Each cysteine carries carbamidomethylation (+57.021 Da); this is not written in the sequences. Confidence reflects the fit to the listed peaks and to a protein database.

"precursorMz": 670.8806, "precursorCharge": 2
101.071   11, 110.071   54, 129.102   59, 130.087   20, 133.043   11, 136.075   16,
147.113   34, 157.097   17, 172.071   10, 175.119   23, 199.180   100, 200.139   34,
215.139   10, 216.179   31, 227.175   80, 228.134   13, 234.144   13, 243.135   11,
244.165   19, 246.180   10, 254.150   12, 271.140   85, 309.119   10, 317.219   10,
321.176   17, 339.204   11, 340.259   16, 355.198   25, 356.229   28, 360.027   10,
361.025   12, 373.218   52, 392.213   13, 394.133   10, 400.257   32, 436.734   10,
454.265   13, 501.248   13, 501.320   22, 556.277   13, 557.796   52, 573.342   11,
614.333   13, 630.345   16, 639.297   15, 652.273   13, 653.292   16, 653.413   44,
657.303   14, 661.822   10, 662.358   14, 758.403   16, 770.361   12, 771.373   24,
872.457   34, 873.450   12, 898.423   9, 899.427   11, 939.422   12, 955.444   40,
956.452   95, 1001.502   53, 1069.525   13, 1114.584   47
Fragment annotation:
- imm. Q, 101.07
- a2, 199.18
- b2, 227.18
- b3, 340.26
- int. EKP, 355.20
- y3, 373.22
- y7 2+, 436.73
- y8 2+, 501.25
- y4, 501.32
- y9 2+, 557.80
- y10 2+, 614.33
- precursor-NH3 2+, 662.36
- y6, 758.40
- y7, 872.46
- y8, 1001.50
- y9, 1114.58
Putative peptide: LIIENQEKPRT
Posterior probability: 0.99
Formula: C58H101N17O19
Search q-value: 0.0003
Protein: LYR motif-containing protein 4 (Lyrm4, Q8K215)
Protein positions: 81-91
Measured neutral mass: 1339.747 Da
Likely co-fragmented peptide: VGNIGQTNYASSK/2 at m/z 669.84, with y1 147.11, b2 157.10, y2 234.14, b3 271.14, y3 321.18, y4 392.21, y7 770.36, y8 898.42, y9 955.44

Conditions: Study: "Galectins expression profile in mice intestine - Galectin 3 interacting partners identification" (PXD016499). The sample under study is from Mus musculus. The sample: strain: C57BL/6; material: jejunum enterocytes. The proteins were cleaved with trypsin. Fragmented using HCD.